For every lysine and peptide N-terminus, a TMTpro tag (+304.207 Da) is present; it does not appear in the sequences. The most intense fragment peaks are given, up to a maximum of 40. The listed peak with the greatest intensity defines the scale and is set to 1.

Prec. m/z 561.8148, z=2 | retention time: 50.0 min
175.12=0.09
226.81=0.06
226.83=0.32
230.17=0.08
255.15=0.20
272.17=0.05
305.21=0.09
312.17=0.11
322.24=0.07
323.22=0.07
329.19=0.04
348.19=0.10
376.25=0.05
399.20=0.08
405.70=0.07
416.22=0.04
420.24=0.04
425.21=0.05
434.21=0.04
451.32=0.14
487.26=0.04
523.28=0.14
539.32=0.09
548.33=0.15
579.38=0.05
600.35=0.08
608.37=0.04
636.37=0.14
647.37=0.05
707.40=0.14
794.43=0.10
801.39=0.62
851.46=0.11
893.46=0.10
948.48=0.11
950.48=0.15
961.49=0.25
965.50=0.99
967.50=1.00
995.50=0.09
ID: W(+31.99)LASGPR, probability 90%
Calculated mass: 1121.6154 Da
Error: -0.3 ppm
Backbone bonds with an ion: 6 of 6
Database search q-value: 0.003
Precursor neutral mass: 1121.615 Da
Fragment assignments:
175.12=0.09 <y1>
226.81=0.06 <?>
226.83=0.32 <?>
230.17=0.08 <?>
255.15=0.20 <y2-NH3>
272.17=0.05 <y2>
305.21=0.09 <whole tag>
312.17=0.11 <y3-NH3>
322.24=0.07 <?>
323.22=0.07 <?>
329.19=0.04 <y3>
348.19=0.10 <?>
376.25=0.05 <?>
399.20=0.08 <y4-NH3>
405.70=0.07 <?>
416.22=0.04 <y4>
420.24=0.04 <?>
425.21=0.05 <?>
434.21=0.04 <?>
451.32=0.14 <?>
487.26=0.04 <y5>
523.28=0.14 <b1>
539.32=0.09 <?>
548.33=0.15 <?>
579.38=0.05 <?>
600.35=0.08 <y6>
608.37=0.04 <a2>
636.37=0.14 <b2>
647.37=0.05 <?>
707.40=0.14 <b3>
794.43=0.10 <b4>
801.39=0.62 <?>
851.46=0.11 <b5>
893.46=0.10 <?>
948.48=0.11 <?>
950.48=0.15 <?>
961.49=0.25 <?>
965.50=0.99 <?>
967.50=1.00 <?>
995.50=0.09 <?>

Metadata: Digestion enzyme: trypsin. Data acquired on Orbitrap Fusion Lumos.